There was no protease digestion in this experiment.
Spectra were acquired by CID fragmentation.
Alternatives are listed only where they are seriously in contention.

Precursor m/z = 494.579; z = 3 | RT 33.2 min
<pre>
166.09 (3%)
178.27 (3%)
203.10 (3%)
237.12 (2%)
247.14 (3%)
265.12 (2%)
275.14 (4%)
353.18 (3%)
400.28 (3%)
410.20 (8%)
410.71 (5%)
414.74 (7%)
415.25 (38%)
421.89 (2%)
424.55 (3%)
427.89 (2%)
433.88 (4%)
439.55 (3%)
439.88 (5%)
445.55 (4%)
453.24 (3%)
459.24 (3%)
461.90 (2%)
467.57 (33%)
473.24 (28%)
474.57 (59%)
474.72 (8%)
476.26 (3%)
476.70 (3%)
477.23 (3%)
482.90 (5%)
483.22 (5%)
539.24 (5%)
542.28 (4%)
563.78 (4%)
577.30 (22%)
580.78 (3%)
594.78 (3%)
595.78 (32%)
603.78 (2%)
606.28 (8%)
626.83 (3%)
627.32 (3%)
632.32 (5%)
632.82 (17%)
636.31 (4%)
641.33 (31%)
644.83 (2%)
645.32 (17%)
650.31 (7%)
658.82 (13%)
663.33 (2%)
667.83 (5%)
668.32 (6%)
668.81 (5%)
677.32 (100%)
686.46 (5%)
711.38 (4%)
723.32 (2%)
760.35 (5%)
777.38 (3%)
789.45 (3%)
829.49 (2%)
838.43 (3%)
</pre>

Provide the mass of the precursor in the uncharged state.
M = (m/z − 1.00728) × 3 = 1480.715 Da.

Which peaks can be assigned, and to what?
166.09 [y1], 459.24 [y3], 606.28 [y4], 353.18 [y5++], 410.20 [y6++], 474.72 [y7++], 539.24 [y8++], 595.78 [y9++], 677.32 [y10++], 663.33 [b5], 777.38 [b6], 658.82 [b10++], 542.28 [y4-CH4SO], 563.78 [y9-CH4SO++], 668.81 [y10-NH3++], 275.14 [b2-NH3], 645.32 [b5-H2O], 760.35 [b6-NH3], 650.31 [b10-NH3++], 473.24 [precursor-CH4SO+++]

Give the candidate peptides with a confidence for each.
- KYLEENVM[Oxidation]RHF, 0.99